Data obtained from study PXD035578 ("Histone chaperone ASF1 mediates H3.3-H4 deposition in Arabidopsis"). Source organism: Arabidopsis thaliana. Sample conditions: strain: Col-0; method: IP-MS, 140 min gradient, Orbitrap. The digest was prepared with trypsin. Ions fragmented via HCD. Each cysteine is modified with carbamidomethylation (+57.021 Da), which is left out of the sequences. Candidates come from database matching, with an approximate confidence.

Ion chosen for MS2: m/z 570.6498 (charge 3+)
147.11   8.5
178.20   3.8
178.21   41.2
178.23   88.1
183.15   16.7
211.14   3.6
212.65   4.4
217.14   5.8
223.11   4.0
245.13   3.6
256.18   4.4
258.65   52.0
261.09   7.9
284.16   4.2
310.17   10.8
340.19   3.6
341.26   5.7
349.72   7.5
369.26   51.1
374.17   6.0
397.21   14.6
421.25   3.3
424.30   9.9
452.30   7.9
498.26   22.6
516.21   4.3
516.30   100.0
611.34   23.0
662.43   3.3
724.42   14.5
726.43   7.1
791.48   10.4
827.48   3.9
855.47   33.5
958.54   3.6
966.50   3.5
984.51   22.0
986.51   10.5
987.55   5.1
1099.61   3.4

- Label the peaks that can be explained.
  147.11 -> y1, 310.17 -> y2, 397.21 -> y3, 498.26 -> y4, 611.34 -> y5, 724.42 -> y6, 984.51 -> y8, 256.18 -> b2, 369.26 -> b3, 516.30 -> b4, 258.65 -> b4(2+), 726.43 -> b6, 855.47 -> b7, 986.51 -> b8, 966.50 -> y8-H2O, 452.30 -> b4-CH4SO, 662.43 -> b6-CH4SO, 791.48 -> b7-CH4SO, 341.26 -> a3, 827.48 -> a7, 183.15 -> int. PL-CO, 211.14 -> int. PL, 217.14 -> int. MI-CO, 245.13 -> int. MI, 261.09 -> int. EM, 340.19 -> int. PLE, 374.17 -> int. LEM

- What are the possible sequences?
  RVIM[+15.9949]PLEMILTSYK
Conf.: confident
Other contenders: none